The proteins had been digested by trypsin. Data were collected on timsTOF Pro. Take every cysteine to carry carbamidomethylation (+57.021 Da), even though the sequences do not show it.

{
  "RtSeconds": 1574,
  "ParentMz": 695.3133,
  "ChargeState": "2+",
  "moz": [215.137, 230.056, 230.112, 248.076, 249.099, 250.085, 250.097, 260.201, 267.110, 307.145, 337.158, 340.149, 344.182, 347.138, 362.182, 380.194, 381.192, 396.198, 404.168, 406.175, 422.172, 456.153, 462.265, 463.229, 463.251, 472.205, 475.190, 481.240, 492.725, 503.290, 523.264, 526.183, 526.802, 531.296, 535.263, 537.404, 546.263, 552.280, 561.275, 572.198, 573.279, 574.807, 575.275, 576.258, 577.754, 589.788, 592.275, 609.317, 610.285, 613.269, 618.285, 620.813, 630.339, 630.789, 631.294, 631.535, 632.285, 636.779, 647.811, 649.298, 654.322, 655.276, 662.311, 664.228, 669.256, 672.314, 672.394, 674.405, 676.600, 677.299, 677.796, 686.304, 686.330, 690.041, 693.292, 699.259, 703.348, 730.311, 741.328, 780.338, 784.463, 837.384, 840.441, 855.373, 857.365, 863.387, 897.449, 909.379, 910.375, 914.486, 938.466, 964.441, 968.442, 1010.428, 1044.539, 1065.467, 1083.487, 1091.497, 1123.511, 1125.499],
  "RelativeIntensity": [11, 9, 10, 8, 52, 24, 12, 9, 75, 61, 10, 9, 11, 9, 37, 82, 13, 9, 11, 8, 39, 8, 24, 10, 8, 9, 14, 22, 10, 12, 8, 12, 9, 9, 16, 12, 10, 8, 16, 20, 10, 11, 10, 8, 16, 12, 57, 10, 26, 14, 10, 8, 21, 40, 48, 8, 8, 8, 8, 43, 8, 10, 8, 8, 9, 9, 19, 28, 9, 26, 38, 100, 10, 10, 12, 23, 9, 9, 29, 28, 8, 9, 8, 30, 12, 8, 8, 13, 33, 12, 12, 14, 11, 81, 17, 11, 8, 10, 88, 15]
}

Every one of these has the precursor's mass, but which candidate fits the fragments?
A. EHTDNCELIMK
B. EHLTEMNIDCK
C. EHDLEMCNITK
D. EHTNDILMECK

EHLTEMNIDCK, option B.

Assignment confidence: near certain
Peak assignments: 249.099 b2-H2O; 267.110 b2; 307.145 y2; 344.182 int LTE; 362.182 b3-H2O; 380.194 b3; 404.168 y3-H2O; 422.172 y3; 463.229 b4-H2O; 481.240 b4; 535.263 y4; 592.275 b5-H2O; 610.285 b5; 630.789 y10++; 631.294 y5-H2O; 649.298 y5; 686.304 parent-H2O++; 741.328 b6; 780.338 y6; 855.373 b7; 909.379 y7; 968.442 b8; 1010.428 y8; 1065.467 b9-H2O; 1083.487 b9; 1123.511 y9